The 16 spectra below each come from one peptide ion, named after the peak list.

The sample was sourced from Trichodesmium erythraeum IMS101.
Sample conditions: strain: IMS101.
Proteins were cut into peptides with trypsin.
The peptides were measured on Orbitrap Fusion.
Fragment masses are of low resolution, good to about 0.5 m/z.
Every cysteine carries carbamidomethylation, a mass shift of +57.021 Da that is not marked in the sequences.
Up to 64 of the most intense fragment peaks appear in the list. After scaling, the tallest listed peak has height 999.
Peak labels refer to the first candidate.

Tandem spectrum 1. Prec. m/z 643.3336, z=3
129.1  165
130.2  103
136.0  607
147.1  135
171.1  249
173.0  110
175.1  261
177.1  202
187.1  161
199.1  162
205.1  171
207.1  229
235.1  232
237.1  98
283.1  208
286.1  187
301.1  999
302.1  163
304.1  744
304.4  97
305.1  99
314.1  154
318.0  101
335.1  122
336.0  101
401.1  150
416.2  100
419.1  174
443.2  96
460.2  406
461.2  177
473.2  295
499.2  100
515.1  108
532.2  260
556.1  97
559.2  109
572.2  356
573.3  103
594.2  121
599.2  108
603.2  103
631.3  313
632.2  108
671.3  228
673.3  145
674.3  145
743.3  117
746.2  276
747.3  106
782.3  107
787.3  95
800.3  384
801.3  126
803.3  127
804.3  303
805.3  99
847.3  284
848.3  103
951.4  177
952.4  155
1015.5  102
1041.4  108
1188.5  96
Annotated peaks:
m/z 147.1: y1
m/z 301.1: y3
m/z 416.2: y4
m/z 473.2: y5
m/z 237.1: y5^2
m/z 572.2: y6
m/z 671.3: y7
m/z 800.3: y8
m/z 199.1: b2
m/z 314.1: b3
m/z 599.2: b6
m/z 1015.5: b10
m/z 129.1: y1-H2O
m/z 283.1: y3-H2O
m/z 171.1: a2
m/z 286.1: a3
m/z 573.3: y6 isotope
Proposed peptide: VVDVGEDSLTIEVVGDPGK (almost certain, 99%)
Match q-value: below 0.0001; Organism: Trichodesmium erythraeum

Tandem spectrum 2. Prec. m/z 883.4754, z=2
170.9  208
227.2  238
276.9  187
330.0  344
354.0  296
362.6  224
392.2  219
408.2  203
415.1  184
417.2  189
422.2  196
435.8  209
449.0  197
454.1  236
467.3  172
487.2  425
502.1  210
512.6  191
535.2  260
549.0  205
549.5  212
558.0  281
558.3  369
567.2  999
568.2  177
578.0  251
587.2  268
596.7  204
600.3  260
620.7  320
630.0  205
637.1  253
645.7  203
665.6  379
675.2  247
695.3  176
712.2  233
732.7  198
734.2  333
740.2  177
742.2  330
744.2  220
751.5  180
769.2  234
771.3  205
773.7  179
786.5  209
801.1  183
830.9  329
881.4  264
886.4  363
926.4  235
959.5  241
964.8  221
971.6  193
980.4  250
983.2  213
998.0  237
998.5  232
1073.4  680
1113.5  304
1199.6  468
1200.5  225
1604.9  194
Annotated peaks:
m/z 487.2: y4
m/z 600.3: y5
m/z 786.5: y7
m/z 998.5: y9
m/z 1199.6: y11
m/z 771.3: y14^2
m/z 454.1: b4
m/z 567.2: b5
m/z 881.4: b8
m/z 980.4: b9
m/z 712.2: y6-NH3
m/z 637.1: b6-NH3
m/z 740.2: a7
m/z 568.2: b5 isotope
m/z 1200.5: y11 isotope
Proposed peptide: (pyro)-QLDNLSNLVGELVVNR (almost certain, 99%)
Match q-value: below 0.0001; Organism: Trichodesmium erythraeum

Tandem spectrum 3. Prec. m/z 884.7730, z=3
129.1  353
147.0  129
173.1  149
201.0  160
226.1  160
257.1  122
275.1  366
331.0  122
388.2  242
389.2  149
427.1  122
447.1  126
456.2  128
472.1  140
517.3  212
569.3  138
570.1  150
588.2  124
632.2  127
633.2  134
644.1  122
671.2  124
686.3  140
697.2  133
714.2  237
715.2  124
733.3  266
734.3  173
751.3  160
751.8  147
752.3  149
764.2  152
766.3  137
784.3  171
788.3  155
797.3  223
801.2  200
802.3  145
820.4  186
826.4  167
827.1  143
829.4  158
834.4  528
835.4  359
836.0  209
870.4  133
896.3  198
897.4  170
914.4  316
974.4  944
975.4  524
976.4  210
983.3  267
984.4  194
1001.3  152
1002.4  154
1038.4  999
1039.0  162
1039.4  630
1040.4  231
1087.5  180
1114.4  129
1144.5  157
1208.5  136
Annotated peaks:
m/z 147.0: y1
m/z 275.1: y2
m/z 388.2: y3
m/z 517.3: y4
m/z 632.2: y5
m/z 733.3: y6
m/z 834.4: y7
m/z 1038.4: y9
m/z 1208.5: y11
m/z 826.4: y15^2
m/z 870.4: y16^2
m/z 766.3: y21^3
m/z 472.1: b4
m/z 714.2: b6
m/z 801.2: b7
m/z 914.4: b8
m/z 1001.3: b9
m/z 1114.4: b10
m/z 751.3: b14^2
m/z 257.1: y2-H2O
m/z 697.2: b6-NH3
m/z 201.0: a2
m/z 686.3: a6
m/z 715.2: b6 isotope
m/z 835.4: y7 isotope
Proposed peptide: IDKDNQSISITDNGIGM(ox)TTDEIKK (almost certain, 99%)
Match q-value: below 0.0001; Organism: Trichodesmium erythraeum

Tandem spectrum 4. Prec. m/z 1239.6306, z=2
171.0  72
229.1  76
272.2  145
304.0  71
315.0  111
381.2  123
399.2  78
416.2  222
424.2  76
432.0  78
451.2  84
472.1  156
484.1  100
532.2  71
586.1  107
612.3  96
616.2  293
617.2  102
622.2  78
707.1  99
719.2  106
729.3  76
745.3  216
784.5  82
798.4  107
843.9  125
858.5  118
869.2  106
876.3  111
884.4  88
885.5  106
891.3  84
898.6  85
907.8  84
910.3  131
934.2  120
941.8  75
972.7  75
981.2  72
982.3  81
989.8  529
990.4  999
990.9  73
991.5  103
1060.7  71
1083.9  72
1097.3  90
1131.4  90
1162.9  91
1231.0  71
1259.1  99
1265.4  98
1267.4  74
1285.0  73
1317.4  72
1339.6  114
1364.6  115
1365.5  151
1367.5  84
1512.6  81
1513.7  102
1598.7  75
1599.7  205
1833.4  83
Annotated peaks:
m/z 416.2: y3
m/z 616.2: y5
m/z 745.3: y6
m/z 858.5: y7
m/z 1364.6: y11
m/z 1598.7: y13
m/z 990.4: y17^2
m/z 272.2: b3
m/z 399.2: y3-NH3
m/z 617.2: y5 isotope
Proposed peptide: TAVIDPPGESFTQNYLESLQLR (highly likely, 90%)
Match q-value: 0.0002; Organism: Trichodesmium erythraeum

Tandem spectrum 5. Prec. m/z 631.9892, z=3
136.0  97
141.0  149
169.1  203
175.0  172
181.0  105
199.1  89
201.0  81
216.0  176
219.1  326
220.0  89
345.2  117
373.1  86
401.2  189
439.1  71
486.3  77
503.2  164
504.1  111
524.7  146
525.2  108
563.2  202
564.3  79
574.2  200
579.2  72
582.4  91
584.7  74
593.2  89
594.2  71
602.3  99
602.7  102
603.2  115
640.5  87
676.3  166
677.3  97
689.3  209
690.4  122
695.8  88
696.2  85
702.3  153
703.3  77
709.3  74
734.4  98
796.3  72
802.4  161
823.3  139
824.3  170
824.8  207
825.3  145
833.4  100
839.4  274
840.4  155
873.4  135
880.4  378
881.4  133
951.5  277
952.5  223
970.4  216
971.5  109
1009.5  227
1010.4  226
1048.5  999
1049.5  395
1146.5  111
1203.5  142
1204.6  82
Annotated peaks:
m/z 175.0: y1
m/z 401.2: y3
m/z 201.0: y3^2
m/z 702.3: y5
m/z 839.4: y6
m/z 952.5: y7
m/z 1009.5: y8
m/z 1146.5: y9
m/z 1203.5: y10
m/z 602.7: y10^2
m/z 695.8: y11^2
m/z 796.3: y13^2
m/z 824.8: y14^2
m/z 219.1: a2
m/z 574.2: b15^3 or y9^2
m/z 703.3: y5 isotope
m/z 840.4: y6 isotope
m/z 1204.6: y10 isotope
Proposed peptide: FVGNSWGHGIHWDLIR (almost certain, 99%)
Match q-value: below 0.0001; Organism: Trichodesmium erythraeum

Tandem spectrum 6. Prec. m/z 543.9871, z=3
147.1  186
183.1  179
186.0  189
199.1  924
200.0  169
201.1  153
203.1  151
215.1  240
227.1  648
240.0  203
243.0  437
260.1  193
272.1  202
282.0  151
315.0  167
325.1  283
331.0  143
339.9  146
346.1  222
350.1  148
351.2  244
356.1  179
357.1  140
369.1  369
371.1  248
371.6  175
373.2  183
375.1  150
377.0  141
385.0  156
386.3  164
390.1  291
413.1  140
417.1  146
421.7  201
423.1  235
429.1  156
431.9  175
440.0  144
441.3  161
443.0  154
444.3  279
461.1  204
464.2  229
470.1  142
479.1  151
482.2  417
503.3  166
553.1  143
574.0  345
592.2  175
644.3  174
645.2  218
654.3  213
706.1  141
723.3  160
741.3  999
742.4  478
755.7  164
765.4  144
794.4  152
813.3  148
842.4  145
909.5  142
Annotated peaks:
m/z 147.1: y1
m/z 260.1: y2
m/z 373.2: y3
m/z 444.3: y4
m/z 644.3: y6
m/z 741.3: y7
m/z 371.1: y7^2
m/z 464.2: y9^2
m/z 227.1: b2
m/z 199.1: a2
Proposed peptide: IIIEFSDAPTVAILK (almost certain, 99%)
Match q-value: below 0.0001; Organism: Trichodesmium erythraeum

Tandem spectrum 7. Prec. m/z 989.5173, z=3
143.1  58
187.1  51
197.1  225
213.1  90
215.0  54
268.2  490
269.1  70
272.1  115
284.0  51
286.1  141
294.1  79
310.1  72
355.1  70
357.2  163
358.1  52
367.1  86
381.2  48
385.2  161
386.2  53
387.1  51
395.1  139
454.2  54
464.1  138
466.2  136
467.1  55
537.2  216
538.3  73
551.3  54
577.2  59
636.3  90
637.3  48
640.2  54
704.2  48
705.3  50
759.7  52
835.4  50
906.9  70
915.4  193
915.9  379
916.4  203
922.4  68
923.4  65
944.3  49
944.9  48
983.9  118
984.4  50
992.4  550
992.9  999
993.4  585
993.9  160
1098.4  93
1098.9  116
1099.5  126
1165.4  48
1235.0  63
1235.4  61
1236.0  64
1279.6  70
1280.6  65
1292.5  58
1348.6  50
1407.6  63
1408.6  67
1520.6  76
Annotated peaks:
m/z 294.1: y2
m/z 395.1: y3
m/z 466.2: y4
m/z 537.2: y5
m/z 636.3: y6
m/z 835.4: y8
m/z 922.4: y9
m/z 1279.6: y12
m/z 640.2: y12^2
m/z 1407.6: y13
m/z 704.2: y13^2
m/z 1520.6: y14
m/z 915.9: y17^2
m/z 992.9: y19^2
m/z 1098.9: y21^2
m/z 1235.0: y24^2
m/z 215.0: b2
m/z 286.1: b3
m/z 385.2: b4
m/z 197.1: b2-H2O
m/z 268.2: b3-H2O
m/z 367.1: b4-H2O
m/z 187.1: a2
m/z 357.2: a4
m/z 386.2: b4 isotope
m/z 467.1: y4 isotope
m/z 538.3: y5 isotope
m/z 637.3: y6 isotope
m/z 1280.6: y12 isotope
m/z 1408.6: y13 isotope
Proposed peptide: LTAVLSGEPDPGPPDIKDELSAQVAATFK (almost certain, 99%)
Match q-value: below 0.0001; Organism: Trichodesmium erythraeum

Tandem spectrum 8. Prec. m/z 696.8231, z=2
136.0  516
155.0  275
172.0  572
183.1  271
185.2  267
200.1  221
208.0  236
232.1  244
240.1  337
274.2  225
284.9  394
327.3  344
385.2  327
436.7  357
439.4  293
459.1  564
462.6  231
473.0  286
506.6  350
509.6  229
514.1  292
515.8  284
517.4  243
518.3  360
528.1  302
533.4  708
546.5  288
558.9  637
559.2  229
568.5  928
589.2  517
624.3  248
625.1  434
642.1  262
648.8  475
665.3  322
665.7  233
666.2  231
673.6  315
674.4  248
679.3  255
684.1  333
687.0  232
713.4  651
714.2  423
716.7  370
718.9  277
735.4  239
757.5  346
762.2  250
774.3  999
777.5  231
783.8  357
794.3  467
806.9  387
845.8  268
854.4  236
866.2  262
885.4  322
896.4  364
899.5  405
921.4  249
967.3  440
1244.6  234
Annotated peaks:
m/z 518.3: y4
m/z 665.3: y5
m/z 794.3: y6
m/z 172.0: b2
m/z 284.9: b3
m/z 528.1: b5
m/z 155.0: b2-NH3
Proposed peptide: GNLENAEFENQK (highly likely, 90%)
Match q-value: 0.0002; Organism: Trichodesmium erythraeum

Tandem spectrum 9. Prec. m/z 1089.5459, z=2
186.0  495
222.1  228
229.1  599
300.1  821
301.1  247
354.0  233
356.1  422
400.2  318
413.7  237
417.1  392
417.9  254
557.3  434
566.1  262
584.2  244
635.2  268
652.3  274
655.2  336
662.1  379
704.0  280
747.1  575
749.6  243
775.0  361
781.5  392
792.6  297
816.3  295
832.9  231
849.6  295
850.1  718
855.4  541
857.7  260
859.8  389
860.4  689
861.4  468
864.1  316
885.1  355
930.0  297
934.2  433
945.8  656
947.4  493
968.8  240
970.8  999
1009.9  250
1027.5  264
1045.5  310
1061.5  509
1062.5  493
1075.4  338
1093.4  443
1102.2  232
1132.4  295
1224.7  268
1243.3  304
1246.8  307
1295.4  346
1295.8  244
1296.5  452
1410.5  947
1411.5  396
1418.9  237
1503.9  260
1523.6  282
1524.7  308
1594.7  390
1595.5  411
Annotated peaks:
m/z 417.1: y3
m/z 635.2: y5
m/z 860.4: y7
m/z 947.4: y8
m/z 1061.5: y9
m/z 1132.4: y10
m/z 1295.4: y11
m/z 1410.5: y12
m/z 1523.6: y13
m/z 1594.7: y14
m/z 229.1: b2
m/z 300.1: b3
m/z 584.2: b6
m/z 655.2: b7
m/z 566.1: b6-H2O
m/z 855.4: a9
m/z 861.4: y7 isotope
m/z 1411.5: y12 isotope
m/z 1524.7: y13 isotope
m/z 1595.5: y14 isotope
Proposed peptide: VEAVGQALDYANSPQAFLER (almost certain, 99%)
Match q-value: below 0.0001; Organism: Trichodesmium erythraeum

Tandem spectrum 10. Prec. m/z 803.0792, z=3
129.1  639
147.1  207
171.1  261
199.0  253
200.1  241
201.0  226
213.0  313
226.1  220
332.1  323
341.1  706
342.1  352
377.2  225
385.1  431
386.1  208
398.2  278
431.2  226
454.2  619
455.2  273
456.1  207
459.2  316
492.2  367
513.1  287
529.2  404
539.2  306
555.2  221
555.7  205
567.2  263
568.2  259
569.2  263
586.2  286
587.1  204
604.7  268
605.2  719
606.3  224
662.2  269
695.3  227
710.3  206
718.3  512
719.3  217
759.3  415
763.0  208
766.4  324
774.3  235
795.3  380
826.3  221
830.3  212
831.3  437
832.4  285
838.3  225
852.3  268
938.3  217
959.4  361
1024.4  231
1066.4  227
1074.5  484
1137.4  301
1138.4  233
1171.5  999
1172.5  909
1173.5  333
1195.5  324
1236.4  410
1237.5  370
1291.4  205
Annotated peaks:
m/z 147.1: y1
m/z 377.2: y3
m/z 492.2: y4
m/z 605.2: y5
m/z 718.3: y6
m/z 831.3: y7
m/z 959.4: y8
m/z 1074.5: y9
m/z 1171.5: y10
m/z 586.2: y10^2
m/z 852.3: b7
m/z 1024.4: b9
m/z 513.1: b9^2
m/z 1137.4: b10
m/z 569.2: b10^2
m/z 1236.4: b11
m/z 129.1: y1-H2O
m/z 606.3: y5 isotope
m/z 719.3: y6 isotope
m/z 832.4: y7 isotope
m/z 1138.4: b10 isotope
m/z 1172.5: y10 isotope
m/z 1237.5: b11 isotope
Proposed peptide: AKDYMDKGDLVPDQLILDMVK (almost certain, 99%)
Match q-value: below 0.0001; Organism: Trichodesmium erythraeum

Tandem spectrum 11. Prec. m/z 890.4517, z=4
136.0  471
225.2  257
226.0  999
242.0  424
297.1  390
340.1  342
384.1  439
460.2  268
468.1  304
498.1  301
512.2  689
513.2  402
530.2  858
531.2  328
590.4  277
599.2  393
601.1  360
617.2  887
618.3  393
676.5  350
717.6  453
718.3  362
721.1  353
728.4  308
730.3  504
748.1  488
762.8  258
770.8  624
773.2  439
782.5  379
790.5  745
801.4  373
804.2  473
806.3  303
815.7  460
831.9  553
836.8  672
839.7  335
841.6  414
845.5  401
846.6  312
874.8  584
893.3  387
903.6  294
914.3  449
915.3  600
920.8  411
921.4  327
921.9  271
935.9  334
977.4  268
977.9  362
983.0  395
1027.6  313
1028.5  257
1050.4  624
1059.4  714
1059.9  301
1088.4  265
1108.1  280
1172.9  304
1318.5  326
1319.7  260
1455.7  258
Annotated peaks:
m/z 530.2: y5
m/z 617.2: y6
m/z 730.3: y7
m/z 801.4: y8
m/z 914.3: y9
m/z 1027.6: y10
m/z 1318.5: y12
m/z 1455.7: y13
m/z 920.8: y17^2
m/z 977.9: y18^2
m/z 1172.9: y21^2
m/z 242.0: b2
m/z 225.2: b2-NH3 or b4-H2O^2
m/z 136.0: immonium Y
m/z 531.2: y5 isotope
m/z 618.3: y6 isotope
m/z 1028.5: y10 isotope
m/z 1319.7: y12 isotope
Proposed peptide: IQPQAYTTSPQNIYINDGVHYQILALSPNGDK (highly likely, 90%)
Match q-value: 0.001; Organism: Trichodesmium erythraeum

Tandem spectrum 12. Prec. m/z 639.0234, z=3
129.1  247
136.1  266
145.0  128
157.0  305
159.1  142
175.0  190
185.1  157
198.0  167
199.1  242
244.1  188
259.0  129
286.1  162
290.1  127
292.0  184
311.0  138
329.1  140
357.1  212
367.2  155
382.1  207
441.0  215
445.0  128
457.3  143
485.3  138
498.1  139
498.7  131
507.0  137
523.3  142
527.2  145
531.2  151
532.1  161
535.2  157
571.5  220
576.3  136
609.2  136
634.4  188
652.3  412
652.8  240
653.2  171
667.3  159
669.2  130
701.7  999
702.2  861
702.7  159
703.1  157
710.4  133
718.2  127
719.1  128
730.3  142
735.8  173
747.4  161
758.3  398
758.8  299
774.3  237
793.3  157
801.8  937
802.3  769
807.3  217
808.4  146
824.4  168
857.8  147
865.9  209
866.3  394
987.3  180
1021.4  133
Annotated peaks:
m/z 175.0: y1
m/z 824.4: y6
m/z 652.3: y10^2
m/z 701.7: y11^2
m/z 758.3: y12^2
m/z 801.8: y13^2
m/z 535.2: y13^3
m/z 866.3: y14^2
m/z 185.1: b2
m/z 710.4: y5-NH3
m/z 157.0: a2 or y1-H2O
m/z 136.1: immonium Y
m/z 159.1: immonium W
Proposed peptide: ALQSIVSTYQPLRPWR (almost certain, 99%)
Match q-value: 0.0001; Organism: Trichodesmium erythraeum

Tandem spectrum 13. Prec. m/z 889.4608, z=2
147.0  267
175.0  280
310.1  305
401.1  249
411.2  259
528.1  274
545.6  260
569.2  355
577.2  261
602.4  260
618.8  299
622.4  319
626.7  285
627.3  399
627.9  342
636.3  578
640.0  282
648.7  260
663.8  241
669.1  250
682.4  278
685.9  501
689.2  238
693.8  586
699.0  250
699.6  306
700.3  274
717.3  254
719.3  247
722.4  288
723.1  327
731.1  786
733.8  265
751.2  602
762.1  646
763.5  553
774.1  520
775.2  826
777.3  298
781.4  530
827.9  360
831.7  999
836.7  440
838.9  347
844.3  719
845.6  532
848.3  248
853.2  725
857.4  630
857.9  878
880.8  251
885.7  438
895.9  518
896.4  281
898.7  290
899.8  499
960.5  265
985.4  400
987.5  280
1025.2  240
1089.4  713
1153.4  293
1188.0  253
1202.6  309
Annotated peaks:
m/z 147.0: y1
m/z 310.1: y2
m/z 411.2: y3
m/z 401.1: b3
m/z 569.2: b5
m/z 682.4: b6
m/z 781.4: b7
m/z 1153.4: b10
Proposed peptide: RPM(ox)PALVNEELTTYK (highly likely, 90%)
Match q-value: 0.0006; Organism: Trichodesmium erythraeum

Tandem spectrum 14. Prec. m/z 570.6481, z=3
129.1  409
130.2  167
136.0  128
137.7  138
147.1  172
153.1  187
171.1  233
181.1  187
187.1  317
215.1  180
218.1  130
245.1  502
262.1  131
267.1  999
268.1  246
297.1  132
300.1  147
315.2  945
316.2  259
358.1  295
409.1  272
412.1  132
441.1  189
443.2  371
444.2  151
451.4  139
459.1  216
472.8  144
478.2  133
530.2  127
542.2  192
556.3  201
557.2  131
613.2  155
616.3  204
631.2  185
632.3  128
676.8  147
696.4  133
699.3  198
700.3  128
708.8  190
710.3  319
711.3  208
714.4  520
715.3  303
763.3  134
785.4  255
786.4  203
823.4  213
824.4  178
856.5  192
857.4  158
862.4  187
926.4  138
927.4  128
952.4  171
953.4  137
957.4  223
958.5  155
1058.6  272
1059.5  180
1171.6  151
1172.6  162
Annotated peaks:
m/z 147.1: y1
m/z 218.1: y2
m/z 315.2: y3
m/z 443.2: y4
m/z 556.3: y5
m/z 714.4: y7
m/z 785.4: y8
m/z 856.5: y9
m/z 957.4: y10
m/z 1058.6: y11
m/z 530.2: y11^2
m/z 1171.6: y12
m/z 708.8: y14^2
m/z 472.8: y14^3
m/z 129.1: y1-H2O
m/z 297.1: y3-H2O
m/z 696.4: y7-H2O
m/z 267.1: a2
m/z 444.2: y4 isotope
m/z 715.3: y7 isotope
m/z 958.5: y10 isotope
m/z 1059.5: y11 isotope
Proposed peptide: FFPM(ox)LTTAAGTIKPAK (almost certain, 99%)
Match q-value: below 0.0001; Organism: Trichodesmium erythraeum

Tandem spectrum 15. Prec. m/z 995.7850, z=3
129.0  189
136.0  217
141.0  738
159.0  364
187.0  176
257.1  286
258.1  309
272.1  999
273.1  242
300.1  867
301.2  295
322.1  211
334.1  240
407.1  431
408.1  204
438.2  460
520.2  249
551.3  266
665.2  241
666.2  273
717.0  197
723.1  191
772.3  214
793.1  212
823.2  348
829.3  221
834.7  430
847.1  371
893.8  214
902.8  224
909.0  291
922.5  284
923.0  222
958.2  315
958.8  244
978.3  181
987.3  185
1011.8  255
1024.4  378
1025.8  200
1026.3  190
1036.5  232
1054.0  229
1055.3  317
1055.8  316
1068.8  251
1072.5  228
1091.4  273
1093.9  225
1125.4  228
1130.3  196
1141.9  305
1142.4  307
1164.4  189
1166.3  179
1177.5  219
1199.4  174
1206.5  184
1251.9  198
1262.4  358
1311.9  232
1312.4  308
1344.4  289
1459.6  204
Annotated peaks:
m/z 438.2: y3
m/z 551.3: y4
m/z 665.2: y5
m/z 1024.4: y8
m/z 987.3: y16^2
m/z 1055.3: y17^2
m/z 1091.4: y18^2
m/z 1141.9: y19^2
m/z 1177.5: y20^2
m/z 1262.4: y22^2
m/z 958.2: y24^3
m/z 300.1: b2
m/z 520.2: b4
m/z 129.0: y1-H2O
m/z 257.1: y2-H2O
m/z 272.1: a2
m/z 136.0: immonium Y
m/z 159.0: immonium W
Proposed peptide: IWYGIATAHDFETHDGM(ox)TEENLYQK (almost certain, 99%)
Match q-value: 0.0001; Organism: Trichodesmium erythraeum

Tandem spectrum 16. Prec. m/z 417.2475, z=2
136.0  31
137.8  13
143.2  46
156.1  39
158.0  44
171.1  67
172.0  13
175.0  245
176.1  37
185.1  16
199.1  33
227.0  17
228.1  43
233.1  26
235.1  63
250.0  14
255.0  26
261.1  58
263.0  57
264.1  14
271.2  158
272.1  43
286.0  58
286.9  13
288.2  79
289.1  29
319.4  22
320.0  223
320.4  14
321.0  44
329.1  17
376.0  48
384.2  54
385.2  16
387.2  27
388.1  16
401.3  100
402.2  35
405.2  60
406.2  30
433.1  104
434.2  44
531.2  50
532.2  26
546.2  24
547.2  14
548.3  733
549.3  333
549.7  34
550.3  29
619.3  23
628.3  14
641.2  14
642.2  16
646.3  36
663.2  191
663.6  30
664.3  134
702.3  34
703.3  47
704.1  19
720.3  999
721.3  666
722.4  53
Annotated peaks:
m/z 175.0: y1
m/z 288.2: y2
m/z 401.3: y3
m/z 548.3: y4
m/z 663.2: y5
m/z 720.3: y6
m/z 171.1: b2
m/z 286.0: b3
m/z 433.1: b4
m/z 546.2: b5
m/z 158.0: y1-NH3
m/z 271.2: y2-NH3
m/z 384.2: y3-NH3
m/z 646.3: y5-NH3
m/z 702.3: y6-H2O
m/z 703.3: y6-NH3
m/z 405.2: a4
m/z 385.2: y3-NH3 isotope
m/z 402.2: y3 isotope
m/z 549.3: y4 isotope
m/z 704.1: y6-NH3 isotope
Proposed peptide: IGDFLIR (almost certain, 99%)
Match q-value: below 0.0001; Organism: Trichodesmium erythraeum